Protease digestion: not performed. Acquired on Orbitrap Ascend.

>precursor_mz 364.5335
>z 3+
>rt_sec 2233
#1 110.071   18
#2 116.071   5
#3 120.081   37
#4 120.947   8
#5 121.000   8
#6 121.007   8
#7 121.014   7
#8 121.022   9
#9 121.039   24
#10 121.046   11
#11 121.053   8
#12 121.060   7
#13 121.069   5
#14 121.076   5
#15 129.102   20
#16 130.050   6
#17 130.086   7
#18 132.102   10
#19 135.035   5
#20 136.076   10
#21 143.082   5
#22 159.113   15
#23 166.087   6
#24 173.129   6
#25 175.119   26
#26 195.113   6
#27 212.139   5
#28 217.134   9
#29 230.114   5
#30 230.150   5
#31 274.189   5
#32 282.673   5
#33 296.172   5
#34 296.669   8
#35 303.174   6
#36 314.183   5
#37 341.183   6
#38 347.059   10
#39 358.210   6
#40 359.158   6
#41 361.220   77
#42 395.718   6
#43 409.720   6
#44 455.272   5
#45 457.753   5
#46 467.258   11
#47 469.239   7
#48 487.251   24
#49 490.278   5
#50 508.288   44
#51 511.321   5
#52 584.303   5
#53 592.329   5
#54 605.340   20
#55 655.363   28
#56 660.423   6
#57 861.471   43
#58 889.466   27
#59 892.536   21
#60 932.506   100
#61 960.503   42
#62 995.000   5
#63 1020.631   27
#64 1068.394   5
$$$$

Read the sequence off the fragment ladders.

The uncharged mass of the precursor at m/z 364.5335 (3+) is 1090.579 Da.

y series from the C-terminal end, starting value H2O + H+ (19.018):
y1 175.119: +156.101 = R
y2 274.189: +99.070 = V
y3 361.220: +87.031 = S
y4 508.288: +147.068 = F
y5 605.340: +97.052 = P
From the final y ion to the full peptide (MH+): 486.25 = a gap that this step does not resolve

b ladder from the N-terminus, baseline proton = 1.007:
b2 230.150: +229.143 = a gap that fits K + T (order open)
b3 358.210: +128.060 = Q
b4 487.251: +129.041 = E
b5 584.303: +97.052 = P

Result: [229.143]QEPFSVR, incomplete where a mass is shown.

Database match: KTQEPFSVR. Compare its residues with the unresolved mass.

229.143 Da is KT, whose residues add up to 229.143.
The peptide's calculated mass is 1090.577 Da.

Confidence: 0.99
Assigned peaks: 175.12 (y1), 274.19 (y2), 361.22 (y3), 508.29 (y4), 605.34 (y5), 303.17 (y5(2+)), 230.15 (b2), 358.21 (b3), 487.25 (b4), 584.30 (b5), 490.28 (y4-H2O), 212.14 (b2-H2O), 341.18 (b3-NH3), 469.24 (b4-H2O), 359.16 (int TQE), 120.08 (imm. F)